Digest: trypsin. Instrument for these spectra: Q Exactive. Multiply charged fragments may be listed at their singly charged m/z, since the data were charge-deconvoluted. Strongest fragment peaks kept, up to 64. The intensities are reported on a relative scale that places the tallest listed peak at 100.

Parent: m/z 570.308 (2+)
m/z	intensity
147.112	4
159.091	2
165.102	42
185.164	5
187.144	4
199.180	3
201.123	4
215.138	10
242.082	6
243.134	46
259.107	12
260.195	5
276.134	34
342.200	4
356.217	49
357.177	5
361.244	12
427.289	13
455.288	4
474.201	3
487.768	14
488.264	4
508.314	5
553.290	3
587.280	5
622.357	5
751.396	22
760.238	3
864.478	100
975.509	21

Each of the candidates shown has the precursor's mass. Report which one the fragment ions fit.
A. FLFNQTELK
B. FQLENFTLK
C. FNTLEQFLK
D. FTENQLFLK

B

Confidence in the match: 99%
Fragment matches:
147.112  y1
187.144  int TL-CO
215.138  int TL
243.134  int LE
259.107  b2-NH3
260.195  y2
276.134  b2
357.177  int LEN
361.244  y3
487.768  y8-H2O++
488.264  y8-NH3++
508.314  y4
622.357  y5
751.396  y6
864.478  y7